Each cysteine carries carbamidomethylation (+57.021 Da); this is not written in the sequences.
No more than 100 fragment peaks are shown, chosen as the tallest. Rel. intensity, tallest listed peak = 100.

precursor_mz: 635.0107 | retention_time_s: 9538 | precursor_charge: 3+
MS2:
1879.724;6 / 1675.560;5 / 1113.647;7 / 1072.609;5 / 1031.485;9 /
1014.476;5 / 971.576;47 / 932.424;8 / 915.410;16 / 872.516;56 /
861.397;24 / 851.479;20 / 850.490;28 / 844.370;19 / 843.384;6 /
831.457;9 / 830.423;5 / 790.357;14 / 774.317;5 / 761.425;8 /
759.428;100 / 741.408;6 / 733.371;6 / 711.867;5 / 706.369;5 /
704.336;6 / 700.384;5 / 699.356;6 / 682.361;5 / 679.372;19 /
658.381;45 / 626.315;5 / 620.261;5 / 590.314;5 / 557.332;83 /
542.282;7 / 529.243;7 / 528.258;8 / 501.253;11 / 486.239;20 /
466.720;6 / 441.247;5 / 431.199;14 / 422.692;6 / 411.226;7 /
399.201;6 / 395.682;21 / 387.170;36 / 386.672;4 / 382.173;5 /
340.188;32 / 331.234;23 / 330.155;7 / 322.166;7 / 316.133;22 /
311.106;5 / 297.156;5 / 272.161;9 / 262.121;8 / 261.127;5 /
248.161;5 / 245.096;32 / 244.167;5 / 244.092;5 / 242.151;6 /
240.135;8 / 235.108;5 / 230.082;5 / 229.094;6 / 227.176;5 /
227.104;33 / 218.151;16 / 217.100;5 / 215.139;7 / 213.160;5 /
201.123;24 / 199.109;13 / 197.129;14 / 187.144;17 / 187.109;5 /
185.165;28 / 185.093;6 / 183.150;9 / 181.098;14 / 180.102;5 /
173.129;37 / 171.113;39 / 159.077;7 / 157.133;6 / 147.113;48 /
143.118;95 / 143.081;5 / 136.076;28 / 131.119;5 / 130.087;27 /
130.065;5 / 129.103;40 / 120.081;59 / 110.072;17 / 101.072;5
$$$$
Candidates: {"GIGNGFPM[+15.9949]AAVITTPEIAK": "99%"}
Formula: C85H139N21O26S | Theoretical neutral mass: 1901.9921 Da | Precursor error: +9.5 ppm | Matched intensity: 73% | Bonds covered: 13 of 18 | Order not shown by the fragments: G1-I2, G3-G5, P7-M8, P15-E16
Peak assignments:
* 759.428 = y7
* 143.118 = a2
* 557.332 = y5
* 120.081 = immonium F
* 872.516 = y8
* 147.113 = y1
* 971.576 = y9
* 658.381 = y6
* 129.103 = y1-H2O
* 171.113 = b2
* 387.170 = int PM[+15.9949]AA
* 227.104 = int PE
* 245.096 = int PM[+15.9949]
* 340.188 = int PEI
* 185.165 = int VI-CO
* 130.087 = y1-NH3
* 201.123 = y2-NH3
* 861.397 = b9
* 331.234 = y3
* 316.133 = int PM[+15.9949]A
* 486.239 = int PM[+15.9949]AAV
* 679.372 = y13²⁺
* 844.370 = b9-NH3
* 187.144 = int IT-CO
* 915.410 = b10-NH3
* 218.151 = y2
* 197.129 = int IT-H2O
* 790.357 = b8
* 181.098 = int TP-H2O
* 199.109 = int TP
* 1031.485 = b11
* 528.258 = b6-H2O
* 932.424 = b10
* 411.226 = int PEIA
* 529.243 = b6-NH3
* 1113.647 = y11
* 215.139 = int IT
* 229.094 = int GNG
* 242.151 = int AAV
* 741.408 = y7-H2O
* 843.384 = b9-H2O
* 399.201 = b5
* 213.160 = int VI
* 1014.476 = b11-NH3
* 217.100 = int PM[+15.9949]-CO
* 382.173 = b5-NH3
* 143.081 = int AA

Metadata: The sample derives from Homo sapiens. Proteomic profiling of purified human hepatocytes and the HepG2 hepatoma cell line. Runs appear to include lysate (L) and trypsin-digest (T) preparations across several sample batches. Recorded for this sample: method: Q Exactive, LC-MS/MS. The sample was digested using trypsin. Fragmentation technique: HCD.